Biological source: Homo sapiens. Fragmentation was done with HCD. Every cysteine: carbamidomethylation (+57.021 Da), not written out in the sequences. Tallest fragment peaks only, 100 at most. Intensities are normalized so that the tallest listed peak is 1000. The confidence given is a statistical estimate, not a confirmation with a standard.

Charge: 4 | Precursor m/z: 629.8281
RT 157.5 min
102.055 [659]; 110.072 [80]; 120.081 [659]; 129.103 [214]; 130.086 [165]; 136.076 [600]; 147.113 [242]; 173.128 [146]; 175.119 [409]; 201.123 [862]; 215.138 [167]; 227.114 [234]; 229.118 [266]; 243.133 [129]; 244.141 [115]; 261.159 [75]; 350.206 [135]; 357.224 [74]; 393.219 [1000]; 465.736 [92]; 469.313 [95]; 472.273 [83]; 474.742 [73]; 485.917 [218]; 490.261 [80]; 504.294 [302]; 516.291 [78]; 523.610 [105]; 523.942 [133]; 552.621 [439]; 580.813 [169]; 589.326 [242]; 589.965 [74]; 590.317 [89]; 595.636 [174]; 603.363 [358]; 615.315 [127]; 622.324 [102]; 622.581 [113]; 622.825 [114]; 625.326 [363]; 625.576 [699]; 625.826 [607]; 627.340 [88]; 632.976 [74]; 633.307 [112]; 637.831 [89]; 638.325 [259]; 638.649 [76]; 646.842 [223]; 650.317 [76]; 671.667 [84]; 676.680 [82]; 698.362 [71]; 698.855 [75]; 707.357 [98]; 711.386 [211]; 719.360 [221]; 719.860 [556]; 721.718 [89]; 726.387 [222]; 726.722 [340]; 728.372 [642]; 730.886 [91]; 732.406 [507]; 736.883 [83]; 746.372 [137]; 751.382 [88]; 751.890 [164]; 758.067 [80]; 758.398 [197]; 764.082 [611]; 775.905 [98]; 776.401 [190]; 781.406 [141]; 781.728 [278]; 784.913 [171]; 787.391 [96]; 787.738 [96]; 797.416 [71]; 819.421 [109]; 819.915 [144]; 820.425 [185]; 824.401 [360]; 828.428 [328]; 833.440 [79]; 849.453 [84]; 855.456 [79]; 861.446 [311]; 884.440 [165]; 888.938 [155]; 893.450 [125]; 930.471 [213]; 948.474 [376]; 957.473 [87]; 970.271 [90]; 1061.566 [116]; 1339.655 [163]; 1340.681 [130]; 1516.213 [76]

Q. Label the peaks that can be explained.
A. 175.119 -> y1 +R; 490.261 -> y4 +SVE; 350.206 -> y8+++; 589.326 -> y9++ +E; 393.219 -> y9+++; 646.842 -> y10++ +D; 728.372 -> y11++ +Y; 485.917 -> y11+++; 784.913 -> y12++ +I; 523.610 -> y12+++; 828.428 -> y13++ +S; 552.621 -> y13+++; 595.636 -> y14+++ +E; 957.473 -> y15++ +E; 638.649 -> y15+++; 671.667 -> y16+++ +V; 758.398 -> y18+++ +IF; 244.141 -> b2 +SR; 357.224 -> b3 +I; 504.294 -> b4 +F; 603.363 -> b5 +V; 732.406 -> b6 +E; 861.446 -> b7 +E; 948.474 -> b8 +S; 474.742 -> b8++; 1061.566 -> b9 +I; 1339.655 -> b11 +YD; 781.406 -> b19+++; 516.291 -> y8-NH3++; 580.813 -> y9-NH3++; 637.831 -> y10-H2O++; 638.325 -> y10-NH3++; 719.360 -> y11-H2O++; 719.860 -> y11-NH3++; 775.905 -> y12-H2O++; 776.401 -> y12-NH3++; 819.421 -> y13-H2O++; 819.915 -> y13-NH3++; 884.440 -> y14-NH3++; 227.114 -> b2-NH3; 930.471 -> b8-H2O; 465.736 -> b8-H2O++; 625.326 -> p-H2O++++; 625.576 -> p-NH3++++; 173.128 -> internal SI-CO; 201.123 -> internal SI; 229.118 -> internal VE; 261.159 -> internal IF; 102.055 -> E immonium; 120.081 -> F immonium; 136.076 -> Y immonium; 523.942 -> y12+++ 13C; 625.826 -> p-NH3++++ 13C

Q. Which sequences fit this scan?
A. SRIFVEESIYDEFVRRSVER, probability 0.99

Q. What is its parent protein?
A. Aldehyde dehydrogenase 1A1 (ALDH1A1, P00352), residues 307 to 326.

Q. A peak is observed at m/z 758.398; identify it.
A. m/z 758.398 corresponds to y18+++, i.e. the last 18 residues (IFVEESIYDEFVRRSVER), charge 3+.

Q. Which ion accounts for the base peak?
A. At m/z 393.219: y9+++, corresponding to the last 9 residues (EFVRRSVER), charge 3+.